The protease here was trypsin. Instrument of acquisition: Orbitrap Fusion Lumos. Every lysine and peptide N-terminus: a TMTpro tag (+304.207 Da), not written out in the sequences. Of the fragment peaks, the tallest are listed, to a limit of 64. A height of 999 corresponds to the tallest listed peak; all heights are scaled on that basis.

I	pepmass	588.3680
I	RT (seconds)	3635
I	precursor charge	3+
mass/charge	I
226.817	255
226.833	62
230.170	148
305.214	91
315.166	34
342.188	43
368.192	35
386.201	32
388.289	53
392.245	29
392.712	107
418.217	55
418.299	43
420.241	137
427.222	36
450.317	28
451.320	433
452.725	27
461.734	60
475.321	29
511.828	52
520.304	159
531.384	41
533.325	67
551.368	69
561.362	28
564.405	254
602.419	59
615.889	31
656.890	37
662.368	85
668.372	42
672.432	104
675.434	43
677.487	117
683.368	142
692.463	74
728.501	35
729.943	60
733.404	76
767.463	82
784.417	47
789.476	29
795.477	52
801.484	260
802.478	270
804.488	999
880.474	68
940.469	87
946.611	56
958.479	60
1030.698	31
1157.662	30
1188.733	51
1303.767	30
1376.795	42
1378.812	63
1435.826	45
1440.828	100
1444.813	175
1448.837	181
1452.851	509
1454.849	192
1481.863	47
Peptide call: DIEAFKK - 0.99
Mods: only the fixed ones | Monoisotopic mass: 1762.0811 Da | Precursor error: +0.6 ppm | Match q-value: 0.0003 | Measured neutral mass: 1762.082 Da
Peak assignments: 305.21 (intact tag) | 392.25 (a1) | 420.24 (b1) | 451.32 (y1) | 533.33 (b2) | 551.37 (y4++) | 615.89 (y5++) | 656.89 (b6++) | 662.37 (b3) | 672.43 (y6++) | 733.40 (b4) | 880.47 (b5) | 1030.70 (y3)
Likely interfering peptide: SQYTSSLQLK, charge 3, m/z 588.35; its peaks: 520.30 (b2) | 564.41 (y2) | 683.37 (b3) | 692.46 (y3) | 784.42 (b4) | 958.48 (b6)